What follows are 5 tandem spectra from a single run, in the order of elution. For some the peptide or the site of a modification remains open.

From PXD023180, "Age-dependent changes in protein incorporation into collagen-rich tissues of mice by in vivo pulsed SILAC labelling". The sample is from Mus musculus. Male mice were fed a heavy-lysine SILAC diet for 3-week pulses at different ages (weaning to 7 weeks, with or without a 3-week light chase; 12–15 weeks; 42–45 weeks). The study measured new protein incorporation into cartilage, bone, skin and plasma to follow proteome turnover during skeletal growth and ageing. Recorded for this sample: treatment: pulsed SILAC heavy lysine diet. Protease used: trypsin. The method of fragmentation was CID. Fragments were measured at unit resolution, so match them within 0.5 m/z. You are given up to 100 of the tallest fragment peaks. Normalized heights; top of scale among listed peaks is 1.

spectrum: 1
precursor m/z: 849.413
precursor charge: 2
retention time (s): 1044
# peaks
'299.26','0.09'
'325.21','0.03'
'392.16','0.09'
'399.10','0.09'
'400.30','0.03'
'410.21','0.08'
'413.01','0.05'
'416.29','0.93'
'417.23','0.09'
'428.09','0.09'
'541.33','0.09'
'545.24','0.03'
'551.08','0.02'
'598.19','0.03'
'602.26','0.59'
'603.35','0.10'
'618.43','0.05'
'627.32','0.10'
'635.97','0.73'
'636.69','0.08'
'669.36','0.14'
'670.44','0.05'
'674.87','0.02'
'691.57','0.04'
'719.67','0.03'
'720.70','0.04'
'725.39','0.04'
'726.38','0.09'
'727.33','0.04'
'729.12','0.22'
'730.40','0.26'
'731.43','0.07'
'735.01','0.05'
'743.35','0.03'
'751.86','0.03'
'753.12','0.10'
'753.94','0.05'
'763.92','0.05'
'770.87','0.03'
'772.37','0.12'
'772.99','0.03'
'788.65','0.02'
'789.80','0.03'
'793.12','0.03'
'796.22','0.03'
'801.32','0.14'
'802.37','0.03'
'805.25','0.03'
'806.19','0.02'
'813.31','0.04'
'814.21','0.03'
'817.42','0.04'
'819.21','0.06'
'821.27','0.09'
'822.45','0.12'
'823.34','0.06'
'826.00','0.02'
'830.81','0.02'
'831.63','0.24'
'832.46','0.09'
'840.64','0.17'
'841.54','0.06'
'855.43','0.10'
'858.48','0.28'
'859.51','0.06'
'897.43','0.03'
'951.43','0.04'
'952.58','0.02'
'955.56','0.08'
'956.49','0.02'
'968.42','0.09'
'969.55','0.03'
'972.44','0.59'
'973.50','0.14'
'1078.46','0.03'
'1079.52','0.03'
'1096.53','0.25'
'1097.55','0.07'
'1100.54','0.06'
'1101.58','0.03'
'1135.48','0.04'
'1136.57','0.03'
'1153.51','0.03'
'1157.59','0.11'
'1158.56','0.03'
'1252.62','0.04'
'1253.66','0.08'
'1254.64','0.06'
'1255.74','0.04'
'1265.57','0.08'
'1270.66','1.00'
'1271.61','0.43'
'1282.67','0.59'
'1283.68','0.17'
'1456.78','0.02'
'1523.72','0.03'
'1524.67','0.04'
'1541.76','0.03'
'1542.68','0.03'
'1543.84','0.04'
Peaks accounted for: y4 = 416.29 | y5 = 545.24 | y6 = 602.26 | y7 = 730.40 | y8 = 801.32 | y9 = 858.48 | y10 = 972.44 | y11 = 1100.54 | y12 = 1157.59 | y13 = 1270.66 | y13^2 = 635.97 | y15 = 1456.78 | y15^2 = 729.12 | y16 = 1543.84 | y16^2 = 772.37 | b4 = 299.26 | b5 = 428.09 | b6 = 541.33 | b7 = 598.19 | b8 = 726.38 | b10 = 897.43 | b11 = 968.42 | b12 = 1096.53 | b13 = 1153.51 | b14 = 1282.67 | b17 = 1523.72 | y10-17 = 955.56 | y13-18 = 1252.62 | y13-17 = 1253.66 | b5-18 = 410.21 | b9-18 = 822.45 | b11-17 = 951.43 | b12-18 = 1078.46 | b12-17 = 1079.52 | b13-18 = 1135.48 | b14-17 = 1265.57 | p-18^2 = 840.64 | y4 13C = 417.23 | y6 13C = 603.35 | b8 13C = 727.33 | y7 13C = 731.43 | y8 13C = 802.37 | y9 13C = 859.51 | b11-17 13C = 952.58 | y10-17 13C = 956.49 | b11 13C = 969.55 | y10 13C = 973.50 | b12 13C = 1097.55 | y11 13C = 1101.58 | y12 13C = 1158.56 | y13 13C = 1271.61 | b14 13C = 1283.68
Matches:
1. GPSGEP(ox)GKNGAKGEP(ox)GAR: leaning
Measured neutral mass: 1696.811 Da

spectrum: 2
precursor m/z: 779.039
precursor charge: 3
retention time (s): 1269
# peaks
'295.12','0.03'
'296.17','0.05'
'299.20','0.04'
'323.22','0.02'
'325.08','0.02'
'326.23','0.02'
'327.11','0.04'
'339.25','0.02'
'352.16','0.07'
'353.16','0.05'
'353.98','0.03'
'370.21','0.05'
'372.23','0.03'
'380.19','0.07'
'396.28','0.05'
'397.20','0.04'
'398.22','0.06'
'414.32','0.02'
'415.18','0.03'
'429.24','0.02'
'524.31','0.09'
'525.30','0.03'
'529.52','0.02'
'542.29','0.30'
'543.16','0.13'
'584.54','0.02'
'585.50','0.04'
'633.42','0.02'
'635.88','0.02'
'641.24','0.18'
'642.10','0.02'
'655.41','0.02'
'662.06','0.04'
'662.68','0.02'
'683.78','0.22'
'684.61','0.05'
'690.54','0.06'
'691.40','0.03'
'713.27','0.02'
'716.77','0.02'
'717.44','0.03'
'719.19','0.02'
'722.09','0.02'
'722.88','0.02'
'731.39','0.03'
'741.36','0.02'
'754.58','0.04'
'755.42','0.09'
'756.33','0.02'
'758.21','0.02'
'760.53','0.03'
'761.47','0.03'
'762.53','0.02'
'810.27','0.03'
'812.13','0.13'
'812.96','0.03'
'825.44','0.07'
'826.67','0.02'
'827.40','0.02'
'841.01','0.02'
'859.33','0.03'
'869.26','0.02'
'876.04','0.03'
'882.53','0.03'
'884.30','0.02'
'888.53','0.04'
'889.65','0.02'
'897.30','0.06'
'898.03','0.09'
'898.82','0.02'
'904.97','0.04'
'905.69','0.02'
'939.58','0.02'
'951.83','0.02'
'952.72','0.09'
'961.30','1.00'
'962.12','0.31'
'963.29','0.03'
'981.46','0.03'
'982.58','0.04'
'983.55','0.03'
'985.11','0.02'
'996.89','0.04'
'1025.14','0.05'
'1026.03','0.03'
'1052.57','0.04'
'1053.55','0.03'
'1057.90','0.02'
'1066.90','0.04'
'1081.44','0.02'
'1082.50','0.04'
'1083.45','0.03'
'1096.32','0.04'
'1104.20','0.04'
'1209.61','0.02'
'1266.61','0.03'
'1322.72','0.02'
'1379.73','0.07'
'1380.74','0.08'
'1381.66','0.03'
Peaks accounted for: y4 = 372.23 | y5 = 429.24 | y6 = 542.29 | y9 = 825.44 | y10 = 882.53 | y11 = 939.58 | y12 = 1052.57 | y15 = 1322.72 | y18^2 = 812.13 | y19^2 = 876.04 | y21^2 = 961.30 | y21^3 = 641.24 | y23^2 = 1025.14 | y23^3 = 683.78 | y24^2 = 1082.50 | b5 = 415.18 | b8 = 713.27 | b9 = 827.40 | b10 = 884.30 | y6-18 = 524.31 | b4-17 = 327.11 | y6 13C = 543.16 | y12 13C = 1053.55
Matches:
1. GNDGAP(ox)GKNGERGGP(ox)GGP(ox)GLP(ox)GPAGK: leaning
Measured neutral mass: 2334.095 Da

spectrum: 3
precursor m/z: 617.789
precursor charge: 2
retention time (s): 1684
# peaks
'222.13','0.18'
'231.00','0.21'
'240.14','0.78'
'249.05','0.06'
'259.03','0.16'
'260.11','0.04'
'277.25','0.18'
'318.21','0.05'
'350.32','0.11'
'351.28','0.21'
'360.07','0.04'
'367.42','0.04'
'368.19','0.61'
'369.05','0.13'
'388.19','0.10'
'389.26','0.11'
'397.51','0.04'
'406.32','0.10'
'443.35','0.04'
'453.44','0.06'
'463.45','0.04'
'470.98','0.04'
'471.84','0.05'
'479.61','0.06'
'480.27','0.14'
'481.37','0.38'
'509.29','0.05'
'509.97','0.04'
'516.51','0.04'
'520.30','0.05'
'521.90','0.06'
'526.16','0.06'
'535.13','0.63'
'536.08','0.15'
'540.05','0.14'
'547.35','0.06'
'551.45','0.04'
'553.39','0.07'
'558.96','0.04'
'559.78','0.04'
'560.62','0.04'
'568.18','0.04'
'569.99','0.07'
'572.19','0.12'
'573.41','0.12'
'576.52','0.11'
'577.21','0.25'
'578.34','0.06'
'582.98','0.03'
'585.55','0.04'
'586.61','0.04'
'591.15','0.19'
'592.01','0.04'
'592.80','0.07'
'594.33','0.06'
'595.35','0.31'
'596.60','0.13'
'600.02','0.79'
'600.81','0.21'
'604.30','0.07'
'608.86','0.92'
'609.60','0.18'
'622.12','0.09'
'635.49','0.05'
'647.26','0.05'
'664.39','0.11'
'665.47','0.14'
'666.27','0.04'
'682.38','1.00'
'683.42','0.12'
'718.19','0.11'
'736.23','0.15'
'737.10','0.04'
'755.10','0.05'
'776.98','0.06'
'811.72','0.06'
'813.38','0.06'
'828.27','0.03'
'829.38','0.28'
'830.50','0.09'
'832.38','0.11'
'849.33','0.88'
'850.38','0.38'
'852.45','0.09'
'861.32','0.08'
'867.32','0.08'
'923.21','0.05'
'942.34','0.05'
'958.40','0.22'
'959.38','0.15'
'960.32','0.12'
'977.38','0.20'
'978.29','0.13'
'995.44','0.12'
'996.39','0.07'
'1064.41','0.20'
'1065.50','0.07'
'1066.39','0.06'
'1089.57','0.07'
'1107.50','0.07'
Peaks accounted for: y2 = 240.14 | y3 = 368.19 | y4 = 481.37 | y5 = 595.35 | y6 = 682.38 | y7 = 829.38 | y8 = 958.40 | b2 = 277.25 | b7 = 867.32 | b8 = 995.44 | y2-18 = 222.13 | y3-17 = 351.28 | y6-18 = 664.39 | b2-18 = 259.03 | b3-18 = 388.19 | b4-18 = 535.13 | b5-18 = 622.12 | b6-18 = 736.23 | b7-18 = 849.33 | b8-18 = 977.38 | b9-18 = 1064.41 | a2 = 249.05 | y7-18^2 or b3 = 406.32 | p-18^2 = 608.86 | y3 13C = 369.05 | b4-18 13C = 536.08 | y6 13C = 683.42 | b6-18 13C = 737.10 | y7 13C = 830.50 | b7-18 13C = 850.38 | y8 13C = 959.38 | b8-18 13C = 978.29 | b8 13C = 996.39
Matches:
1. EFEM(ox)SNLQSK(+6): confident
Bonds covered: 7 of 9; Measured neutral mass: 1233.563 Da

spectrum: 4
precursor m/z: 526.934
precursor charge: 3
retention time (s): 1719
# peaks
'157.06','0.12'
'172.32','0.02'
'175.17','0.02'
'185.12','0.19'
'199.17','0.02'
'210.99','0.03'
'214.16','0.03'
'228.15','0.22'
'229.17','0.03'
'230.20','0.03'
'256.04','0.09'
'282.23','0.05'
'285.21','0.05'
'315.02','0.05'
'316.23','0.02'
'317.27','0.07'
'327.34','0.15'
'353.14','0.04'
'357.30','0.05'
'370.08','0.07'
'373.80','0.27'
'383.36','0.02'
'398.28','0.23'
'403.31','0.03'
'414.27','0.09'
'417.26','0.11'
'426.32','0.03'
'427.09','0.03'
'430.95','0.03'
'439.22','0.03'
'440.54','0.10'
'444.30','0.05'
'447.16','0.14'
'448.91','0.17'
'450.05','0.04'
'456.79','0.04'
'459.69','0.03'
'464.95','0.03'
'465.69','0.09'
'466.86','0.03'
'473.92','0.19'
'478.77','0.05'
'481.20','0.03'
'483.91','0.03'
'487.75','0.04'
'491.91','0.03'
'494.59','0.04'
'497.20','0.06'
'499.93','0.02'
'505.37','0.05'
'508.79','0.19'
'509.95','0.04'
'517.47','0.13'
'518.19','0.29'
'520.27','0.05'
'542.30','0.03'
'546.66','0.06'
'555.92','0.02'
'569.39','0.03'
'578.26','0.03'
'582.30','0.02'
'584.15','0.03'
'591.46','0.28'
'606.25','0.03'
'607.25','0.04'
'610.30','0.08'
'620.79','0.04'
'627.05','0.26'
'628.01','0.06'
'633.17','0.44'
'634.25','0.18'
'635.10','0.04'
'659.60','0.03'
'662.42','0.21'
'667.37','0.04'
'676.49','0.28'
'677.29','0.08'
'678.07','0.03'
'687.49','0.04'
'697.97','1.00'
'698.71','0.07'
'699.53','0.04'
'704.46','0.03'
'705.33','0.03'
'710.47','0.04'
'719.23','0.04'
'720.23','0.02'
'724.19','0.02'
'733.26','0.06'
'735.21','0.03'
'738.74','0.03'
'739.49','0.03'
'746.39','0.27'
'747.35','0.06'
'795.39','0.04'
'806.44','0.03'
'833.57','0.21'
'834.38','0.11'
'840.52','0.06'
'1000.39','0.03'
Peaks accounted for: y1 = 175.17 | y10^2 = 591.46 | y11^2 = 627.05 | y12^2 = 662.42 | y13^2 = 697.97 | y13^3 = 465.69 | b2 = 185.12 | b3 = 256.04 | b4 = 327.34 | b5 = 398.28 | a2 or y1-18 = 157.06 | a3 or b6^2 = 228.15
Matches:
1. ALAAAGYDVEKNNSR: fairly confident
Bonds covered: 5 of 14; Measured neutral mass: 1577.780 Da

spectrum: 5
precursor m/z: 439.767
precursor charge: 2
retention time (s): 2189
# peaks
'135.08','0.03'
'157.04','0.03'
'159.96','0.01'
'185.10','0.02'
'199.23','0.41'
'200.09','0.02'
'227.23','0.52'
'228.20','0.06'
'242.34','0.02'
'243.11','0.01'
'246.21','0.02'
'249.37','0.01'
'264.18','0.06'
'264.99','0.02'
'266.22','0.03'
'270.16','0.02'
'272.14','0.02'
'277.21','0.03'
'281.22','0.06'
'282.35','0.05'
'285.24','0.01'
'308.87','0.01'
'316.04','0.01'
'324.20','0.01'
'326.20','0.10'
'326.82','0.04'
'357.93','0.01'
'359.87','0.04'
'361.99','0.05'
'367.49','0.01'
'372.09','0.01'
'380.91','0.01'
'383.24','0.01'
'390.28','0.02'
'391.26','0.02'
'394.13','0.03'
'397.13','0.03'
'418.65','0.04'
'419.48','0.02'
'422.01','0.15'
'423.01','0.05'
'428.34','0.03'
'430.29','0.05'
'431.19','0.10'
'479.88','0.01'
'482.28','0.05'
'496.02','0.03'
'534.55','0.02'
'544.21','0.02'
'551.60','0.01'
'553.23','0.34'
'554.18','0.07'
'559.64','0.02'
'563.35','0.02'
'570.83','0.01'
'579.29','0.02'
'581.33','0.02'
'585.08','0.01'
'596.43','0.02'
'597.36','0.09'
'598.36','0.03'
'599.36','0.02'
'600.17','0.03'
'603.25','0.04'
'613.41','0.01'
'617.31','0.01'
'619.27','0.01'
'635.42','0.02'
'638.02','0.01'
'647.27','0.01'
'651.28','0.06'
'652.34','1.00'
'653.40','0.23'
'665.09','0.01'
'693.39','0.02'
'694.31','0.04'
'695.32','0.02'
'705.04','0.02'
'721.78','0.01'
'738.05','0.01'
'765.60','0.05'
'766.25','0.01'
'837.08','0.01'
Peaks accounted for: y3 = 397.13 | y5 = 553.23 | y6 = 652.34 | b2 = 227.23 | b3 = 326.20 | b5 = 482.28 | b6 = 597.36 | y1-18 = 135.08 | y2-18 = 264.18 | a2 = 199.23 | y5 13C = 554.18 | b6 13C = 598.36 | y6 13C = 653.40
Matches:
1. LLVGVDEK(+6): confident
Bonds covered: 4 of 7; Measured neutral mass: 877.519 Da